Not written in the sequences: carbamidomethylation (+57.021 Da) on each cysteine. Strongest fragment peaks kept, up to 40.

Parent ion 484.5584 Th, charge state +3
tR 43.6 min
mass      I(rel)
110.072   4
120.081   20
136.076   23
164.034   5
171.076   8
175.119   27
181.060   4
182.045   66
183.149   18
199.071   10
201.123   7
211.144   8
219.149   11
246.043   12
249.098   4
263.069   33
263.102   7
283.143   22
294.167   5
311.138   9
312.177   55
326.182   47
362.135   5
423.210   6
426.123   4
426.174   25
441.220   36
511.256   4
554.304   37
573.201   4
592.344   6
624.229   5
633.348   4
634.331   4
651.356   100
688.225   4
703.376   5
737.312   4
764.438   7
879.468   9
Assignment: DM[Oxidation]YFDIPLEHR
Confidence: 99%
Close rivals: nothing close
Theoretical neutral mass: 1450.6551 Da
Precursor mass error: -1.2 ppm
Bond coverage: 8 of 10
Source protein: Factor associated with metabolism and energy (CCDC198, Q9NVL8)
Location: 78-88
Explained peaks:
110.072 → imm. H
120.081 → imm. F
136.076 → imm. Y
175.119 → y1
183.149 → int(IP-CO)
199.071 → b2-CH4SO
211.144 → int(IP)
263.069 → b2
263.102 → int(FD)
283.143 → int(YF-CO)
294.167 → y2-H2O
311.138 → int(YF)
312.177 → y2
326.182 → y5++
362.135 → b3-CH4SO
423.210 → y3-H2O
441.220 → y3
554.304 → y4
573.201 → b4
624.229 → b5-CH4SO
633.348 → y5-H2O
634.331 → y5-NH3
651.356 → y5
688.225 → b5
737.312 → b6-CH4SO
764.438 → y6
879.468 → y7

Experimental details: The origin of the sample is Homo sapiens. Proteolytic enzyme: trypsin. These are HCD spectra.